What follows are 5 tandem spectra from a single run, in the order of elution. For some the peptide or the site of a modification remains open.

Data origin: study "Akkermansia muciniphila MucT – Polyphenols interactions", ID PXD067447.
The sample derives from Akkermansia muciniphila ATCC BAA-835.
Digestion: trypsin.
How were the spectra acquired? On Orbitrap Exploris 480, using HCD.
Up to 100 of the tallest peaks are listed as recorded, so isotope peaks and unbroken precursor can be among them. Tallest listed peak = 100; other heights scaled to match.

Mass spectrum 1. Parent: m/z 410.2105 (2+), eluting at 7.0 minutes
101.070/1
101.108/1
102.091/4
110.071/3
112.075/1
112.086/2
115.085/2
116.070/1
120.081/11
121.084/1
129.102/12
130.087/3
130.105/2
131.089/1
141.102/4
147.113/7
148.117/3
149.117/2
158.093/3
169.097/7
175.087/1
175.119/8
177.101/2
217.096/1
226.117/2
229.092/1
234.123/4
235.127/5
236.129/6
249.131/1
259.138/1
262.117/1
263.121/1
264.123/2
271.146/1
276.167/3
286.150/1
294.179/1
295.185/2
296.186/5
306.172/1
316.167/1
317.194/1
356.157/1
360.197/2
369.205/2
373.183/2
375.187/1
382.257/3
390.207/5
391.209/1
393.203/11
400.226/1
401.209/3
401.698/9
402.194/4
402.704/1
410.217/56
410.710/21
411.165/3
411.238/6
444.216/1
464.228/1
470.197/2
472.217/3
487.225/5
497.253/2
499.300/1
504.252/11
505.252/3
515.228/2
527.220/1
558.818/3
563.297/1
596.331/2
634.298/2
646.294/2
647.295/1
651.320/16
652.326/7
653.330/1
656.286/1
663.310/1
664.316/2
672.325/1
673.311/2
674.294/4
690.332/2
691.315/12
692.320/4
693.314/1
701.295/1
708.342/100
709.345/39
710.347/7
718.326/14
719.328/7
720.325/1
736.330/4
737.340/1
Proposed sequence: unidentified

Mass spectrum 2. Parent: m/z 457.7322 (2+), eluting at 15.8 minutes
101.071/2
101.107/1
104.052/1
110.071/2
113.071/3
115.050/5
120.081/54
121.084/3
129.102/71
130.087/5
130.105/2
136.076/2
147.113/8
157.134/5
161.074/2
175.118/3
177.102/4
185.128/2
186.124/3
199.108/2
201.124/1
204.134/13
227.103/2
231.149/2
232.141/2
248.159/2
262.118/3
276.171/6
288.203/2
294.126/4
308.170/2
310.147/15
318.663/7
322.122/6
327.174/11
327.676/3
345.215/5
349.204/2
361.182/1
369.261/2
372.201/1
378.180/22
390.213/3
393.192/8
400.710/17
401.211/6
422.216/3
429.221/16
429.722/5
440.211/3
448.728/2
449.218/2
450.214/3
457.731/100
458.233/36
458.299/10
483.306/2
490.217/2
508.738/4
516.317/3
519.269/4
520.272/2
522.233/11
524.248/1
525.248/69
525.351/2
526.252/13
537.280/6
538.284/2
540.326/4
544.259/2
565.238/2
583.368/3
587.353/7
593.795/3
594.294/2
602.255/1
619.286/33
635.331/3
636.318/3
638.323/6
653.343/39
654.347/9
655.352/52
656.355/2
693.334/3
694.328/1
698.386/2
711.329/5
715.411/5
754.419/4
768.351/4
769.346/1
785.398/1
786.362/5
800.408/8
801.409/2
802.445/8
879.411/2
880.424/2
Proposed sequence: GGFKFC[+71.0371]GK
Confidence: highly likely, 90%
Annotation: 147.113 [y1 +K] | 204.134 [y2 +G] | 378.180 [y3 +C[+71.0371]] | 525.248 [y4 +F] | 653.343 [y5 +K] | 327.174 [y5^2] | 800.408 [y6 +F] | 400.710 [y6^2] | 429.221 [y7^2 +G] | 115.050 [b2 +GG] | 262.118 [b3 +F] | 390.213 [b4 +K] | 537.280 [b5 +F] | 711.329 [b6 +C[+71.0371]] | 768.351 [b7 +G] | 129.102 [y1-H2O] | 130.087 [y1-NH3] | 186.124 [y2-H2O] | 636.318 [y5-NH3] | 318.663 [y5-NH3^2] | 372.201 [b4-H2O] | 519.269 [b5-H2O] | 448.728 [precursor-H2O^2] | 449.218 [precursor-NH3^2] | 457.731 [precursor^2] | 276.171 [internal FK] | 294.126 [internal FC[+71.0371]-CO] | 322.122 [internal FC[+71.0371]] | 450.214 [internal KFC[+71.0371]] | 101.107 [imm K] | 120.081 [imm F] | 121.084 [imm F+i] | 130.105 [y1-H2O+i] | 327.676 [y5^2+i] | 401.211 [y6^2+i] | 429.722 [y7^2+i] | 458.233 [precursor^2+i] | 520.272 [b5-H2O+i] | 526.252 [y4+i] | 538.284 [b5+i] | 654.347 [y5+i] | 801.409 [y6+i]

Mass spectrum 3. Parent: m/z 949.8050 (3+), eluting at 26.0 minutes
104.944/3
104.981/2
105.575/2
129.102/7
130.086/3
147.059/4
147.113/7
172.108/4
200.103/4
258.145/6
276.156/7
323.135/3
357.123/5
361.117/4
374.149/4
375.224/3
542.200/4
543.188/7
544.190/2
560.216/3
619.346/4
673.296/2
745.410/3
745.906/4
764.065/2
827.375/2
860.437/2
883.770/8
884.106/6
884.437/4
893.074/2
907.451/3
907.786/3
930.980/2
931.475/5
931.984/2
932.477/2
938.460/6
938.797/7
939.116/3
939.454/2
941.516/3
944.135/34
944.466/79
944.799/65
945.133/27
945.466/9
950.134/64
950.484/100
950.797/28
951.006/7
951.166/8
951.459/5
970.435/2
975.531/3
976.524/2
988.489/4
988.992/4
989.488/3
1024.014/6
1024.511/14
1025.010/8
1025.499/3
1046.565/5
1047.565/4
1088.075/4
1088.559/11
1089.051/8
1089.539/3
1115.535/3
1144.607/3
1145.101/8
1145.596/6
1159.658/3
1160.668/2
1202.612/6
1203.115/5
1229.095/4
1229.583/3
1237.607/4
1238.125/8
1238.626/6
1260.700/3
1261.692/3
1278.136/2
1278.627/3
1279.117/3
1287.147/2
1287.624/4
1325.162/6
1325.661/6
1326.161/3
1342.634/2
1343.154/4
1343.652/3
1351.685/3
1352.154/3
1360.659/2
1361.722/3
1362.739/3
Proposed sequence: QAC[+71.0371]ADLKADAANDQTTLAERAPFVEK
Confidence: highly likely, 90%
Annotation: 147.113 [y1 +K] | 276.156 [y2 +E] | 375.224 [y3 +V] | 619.346 [y5 +PF] | 975.531 [y8 +ERA] | 1046.565 [y9 +A] | 1159.658 [y10 +L] | 1260.700 [y11 +T] | 1361.722 [y12 +T] | 745.410 [y13^2 +Q] | 930.980 [y17^2] | 988.489 [y18^2 +D] | 1024.014 [y19^2 +A] | 1088.075 [y20^2 +K] | 1144.607 [y21^2 +L] | 1237.607 [y23^2 +AD] | 200.103 [b2 +QA] | 374.149 [b3 +C[+71.0371]] | 560.216 [b5 +AD] | 673.296 [b6 +L] | 129.102 [y1-H2O] | 130.086 [y1-NH3] | 258.145 [y2-H2O] | 1229.095 [y23-NH3^2] | 1351.685 [y25-NH3^2] | 357.123 [b3-NH3] | 542.200 [b5-H2O] | 543.188 [b5-NH3] | 970.435 [b9-NH3] | 1278.136 [b24-NH3^2] | 1342.634 [b25-NH3^2] | 172.108 [a2] | 944.135 [precursor-NH3^3] | 361.117 [internal C[+71.0371]AD] | 544.190 [b5-NH3+i] | 745.906 [y13^2+i] | 931.475 [y17^2+i] | 931.984 [y17^2+2i] | 932.477 [y17^2+3i] | 944.466 [precursor-NH3^3+i] | 944.799 [precursor-NH3^3+2i] | 945.133 [precursor-NH3^3+3i] | 988.992 [y18^2+i] | 989.488 [y18^2+2i] | 1024.511 [y19^2+i] | 1025.010 [y19^2+2i] | 1047.565 [y9+i] | 1145.101 [y21^2+i] | 1145.596 [y21^2+2i] | 1160.668 [y10+i] | 1278.627 [b24-NH3^2+i]

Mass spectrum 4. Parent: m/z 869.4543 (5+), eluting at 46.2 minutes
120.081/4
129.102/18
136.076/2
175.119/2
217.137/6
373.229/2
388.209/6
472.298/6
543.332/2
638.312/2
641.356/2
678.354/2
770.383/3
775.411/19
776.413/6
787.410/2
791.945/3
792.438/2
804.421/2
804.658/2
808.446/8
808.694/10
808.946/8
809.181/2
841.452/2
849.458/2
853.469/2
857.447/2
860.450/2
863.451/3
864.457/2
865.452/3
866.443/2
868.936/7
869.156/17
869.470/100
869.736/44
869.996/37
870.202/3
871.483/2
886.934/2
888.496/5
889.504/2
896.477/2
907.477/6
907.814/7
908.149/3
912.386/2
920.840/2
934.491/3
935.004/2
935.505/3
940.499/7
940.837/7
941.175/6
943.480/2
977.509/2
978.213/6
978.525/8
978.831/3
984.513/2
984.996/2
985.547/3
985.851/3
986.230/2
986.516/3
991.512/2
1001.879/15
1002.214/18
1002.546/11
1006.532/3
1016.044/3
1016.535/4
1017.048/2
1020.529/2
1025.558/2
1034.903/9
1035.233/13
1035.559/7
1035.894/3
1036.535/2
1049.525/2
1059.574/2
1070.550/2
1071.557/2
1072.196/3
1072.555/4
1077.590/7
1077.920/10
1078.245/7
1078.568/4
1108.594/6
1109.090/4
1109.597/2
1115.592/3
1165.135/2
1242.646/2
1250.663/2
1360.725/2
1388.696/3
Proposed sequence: LKTDTVDTTNADLPTGEIEVSADTLNVINKADVLPFQLDR selected as M+1
Confidence: more likely than not, 75%
Other candidates: LKTDTVDTTNADLPTGEIEVSADTLN[+0.9840]VINKADVLPFQLDR, less likely, 10%; LKTDTVDTTNADLPTGEIEVSADTLNVIN[+0.9840]KADVLPFQLDR, less likely, 5%
Annotation under the best match: 175.119 [y1 +R] | 678.354 [y5] | 775.411 [y6 +P] | 388.209 [y6^2] | 888.496 [y7 +L] | 871.483 [y15^2] | 638.312 [b12^2] | 1388.696 [b13 +L] | 886.934 [b17^2] | 943.480 [b18^2 +I] | 641.356 [b6-NH3] | 120.081 [imm F] | 776.413 [y6+i] | 889.504 [y7+i]

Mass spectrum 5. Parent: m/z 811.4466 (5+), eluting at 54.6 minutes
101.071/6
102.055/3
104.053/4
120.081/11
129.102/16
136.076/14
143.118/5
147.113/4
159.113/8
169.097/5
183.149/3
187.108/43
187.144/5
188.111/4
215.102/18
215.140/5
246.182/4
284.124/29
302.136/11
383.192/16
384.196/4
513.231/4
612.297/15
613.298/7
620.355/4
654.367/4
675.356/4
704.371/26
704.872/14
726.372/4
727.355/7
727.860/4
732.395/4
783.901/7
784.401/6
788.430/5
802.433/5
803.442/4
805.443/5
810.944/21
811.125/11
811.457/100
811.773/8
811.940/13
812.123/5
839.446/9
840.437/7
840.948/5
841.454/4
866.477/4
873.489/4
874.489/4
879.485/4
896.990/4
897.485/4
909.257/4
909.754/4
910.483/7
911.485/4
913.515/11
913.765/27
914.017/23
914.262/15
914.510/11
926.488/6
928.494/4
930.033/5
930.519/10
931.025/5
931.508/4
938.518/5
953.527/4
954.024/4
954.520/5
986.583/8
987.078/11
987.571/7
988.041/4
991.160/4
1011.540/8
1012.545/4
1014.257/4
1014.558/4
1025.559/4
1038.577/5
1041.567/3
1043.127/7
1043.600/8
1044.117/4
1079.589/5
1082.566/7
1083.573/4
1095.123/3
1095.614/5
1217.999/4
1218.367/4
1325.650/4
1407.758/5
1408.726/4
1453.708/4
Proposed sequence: DVSVPSEQAVPKTPGEKILAVLLLIQDQATANAHAAEVK selected as M+2
Confidence: about even, 55%
Other candidates: DVSVPSEQ[+0.9840]AVPKTPGEKILAVLLLIQDQATANAHAAEVK selected as M+1, about even, 45%
Annotation under the best match: 147.113 [y1 +K] | 246.182 [y2 +V] | 654.367 [y6] | 839.446 [y8 +NA] | 910.483 [y9 +A] | 1011.540 [y10 +T] | 1082.566 [y11 +A] | 1325.650 [y13 +DQ] | 1453.708 [y14 +Q] | 727.355 [y14^2] | 783.901 [y15^2 +I] | 840.437 [y16^2 +L] | 896.990 [y17^2 +L] | 953.527 [y18^2 +L] | 1038.577 [y20^2 +AV] | 1095.123 [y21^2 +L] | 215.102 [b2 +DV] | 302.136 [b3 +S] | 1014.257 [b29^3] | 129.102 [y1-H2O] | 284.124 [b3-H2O] | 383.192 [b4-H2O] | 187.108 [a2] | 513.231 [internal PSEQA] | 612.297 [internal PSEQAV] | 101.071 [imm Q] | 102.055 [imm E] | 188.111 [a2+i] | 384.196 [b4-H2O+i] | 613.298 [internal PSEQAV+i] | 727.860 [y14^2+i] | 784.401 [y15^2+i] | 897.485 [y17^2+i] | 911.485 [y9+i] | 954.024 [y18^2+i] | 954.520 [y18^2+2i] | 1012.545 [y10+i] | 1083.573 [y11+i]